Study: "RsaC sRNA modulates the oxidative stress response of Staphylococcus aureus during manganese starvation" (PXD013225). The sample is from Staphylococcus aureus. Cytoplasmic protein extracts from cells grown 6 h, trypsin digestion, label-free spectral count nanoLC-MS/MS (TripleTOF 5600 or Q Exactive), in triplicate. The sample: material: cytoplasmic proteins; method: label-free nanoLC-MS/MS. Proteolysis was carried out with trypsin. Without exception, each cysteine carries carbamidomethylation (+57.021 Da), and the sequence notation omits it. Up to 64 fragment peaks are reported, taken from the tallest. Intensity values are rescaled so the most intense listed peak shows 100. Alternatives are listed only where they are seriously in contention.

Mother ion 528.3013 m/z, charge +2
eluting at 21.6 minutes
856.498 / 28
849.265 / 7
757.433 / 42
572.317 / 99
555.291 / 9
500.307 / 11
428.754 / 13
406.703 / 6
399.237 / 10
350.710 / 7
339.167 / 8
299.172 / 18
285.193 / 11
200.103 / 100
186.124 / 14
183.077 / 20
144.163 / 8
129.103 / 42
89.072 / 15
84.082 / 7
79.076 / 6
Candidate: AQVGKPVSNR, probability 90%
PTMs: none | Monoisotopic mass: 1054.5883 Da | Precursor error: -0.3 ppm | Intensity explained: 78%
Fragment ions: 572.32 y(5), 350.71 y(6)(2+), 757.43 y(7), 856.50 y(8), 428.75 y(8)(2+), 200.10 b(2), 299.17 b(3), 555.29 y(5)-NH3, 183.08 b(2)-NH3, 339.17 b(4)-NH3, 186.12 internal-GK, 285.19 internal-VGK, 84.08 immonium K-NH3